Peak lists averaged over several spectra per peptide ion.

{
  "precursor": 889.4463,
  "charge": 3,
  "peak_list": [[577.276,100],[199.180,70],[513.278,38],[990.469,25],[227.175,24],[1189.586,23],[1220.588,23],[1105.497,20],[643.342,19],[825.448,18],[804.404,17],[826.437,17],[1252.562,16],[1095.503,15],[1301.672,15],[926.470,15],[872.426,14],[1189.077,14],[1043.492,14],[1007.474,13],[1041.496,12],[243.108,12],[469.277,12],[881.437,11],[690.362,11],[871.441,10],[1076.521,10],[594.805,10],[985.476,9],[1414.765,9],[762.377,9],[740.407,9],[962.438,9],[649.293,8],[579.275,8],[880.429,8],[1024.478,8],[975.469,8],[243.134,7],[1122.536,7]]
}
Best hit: LIGGQIAPDHGEILFDGENIPAM(ox)SR
Certainty: 90%
Mods: oxidation on M23 | Formula: C116H184N32O38S | Theoretical neutral mass: 2665.3170 Da | Explained intensity: 66% | Backbone bonds with an ion: 10 of 24 | Protein's organism: Escherichia coli | Residues whose order the peaks leave open: G3-Q5, I6-A7, P8-E12, G17-E18, P21-R25
Identified fragments:
577.28  y5
690.36  y6
804.40  y7
990.47  y9
1105.50  y10
1252.56  y11
1007.47  y18^2
1220.59  y23^2
227.18  b2
469.28  b5
594.81  b12^2
1414.77  b14
513.28  y5-CH4SO
740.41  y7-CH4SO
926.47  y9-CH4SO
1041.50  y10-CH4SO
975.47  y18-CH4SO^2
199.18  a2
243.11  internal-GGQ
243.13  internal-EI
649.29  internal-PDHGEI

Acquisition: The sample analysed here came from Escherichia coli. Which fragmentation method? HCD.